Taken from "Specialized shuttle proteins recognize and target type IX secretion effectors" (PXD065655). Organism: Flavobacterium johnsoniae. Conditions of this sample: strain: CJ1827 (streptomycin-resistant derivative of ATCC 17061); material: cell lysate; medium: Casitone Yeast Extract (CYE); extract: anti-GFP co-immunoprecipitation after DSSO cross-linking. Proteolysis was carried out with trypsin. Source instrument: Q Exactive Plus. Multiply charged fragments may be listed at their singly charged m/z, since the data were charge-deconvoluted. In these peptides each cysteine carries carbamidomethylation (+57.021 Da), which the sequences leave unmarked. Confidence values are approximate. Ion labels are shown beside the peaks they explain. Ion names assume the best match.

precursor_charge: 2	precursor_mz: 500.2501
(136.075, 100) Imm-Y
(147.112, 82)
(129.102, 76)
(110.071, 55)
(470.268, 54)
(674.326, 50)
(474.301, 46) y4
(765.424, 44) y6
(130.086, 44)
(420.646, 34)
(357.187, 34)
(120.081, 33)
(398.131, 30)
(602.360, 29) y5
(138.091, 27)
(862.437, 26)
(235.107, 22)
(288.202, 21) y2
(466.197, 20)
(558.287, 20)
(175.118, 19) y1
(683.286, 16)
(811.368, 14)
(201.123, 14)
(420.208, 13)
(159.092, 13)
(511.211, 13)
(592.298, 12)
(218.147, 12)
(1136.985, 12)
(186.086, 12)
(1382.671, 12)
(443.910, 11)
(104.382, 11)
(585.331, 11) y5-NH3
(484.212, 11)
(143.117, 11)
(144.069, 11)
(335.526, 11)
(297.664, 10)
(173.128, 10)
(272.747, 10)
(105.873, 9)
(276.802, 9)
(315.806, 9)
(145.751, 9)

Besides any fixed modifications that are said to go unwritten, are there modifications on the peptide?
Yes. Mods: oxidation on M1.

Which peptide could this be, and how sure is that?
1. M(ox)SYQSVIR [high]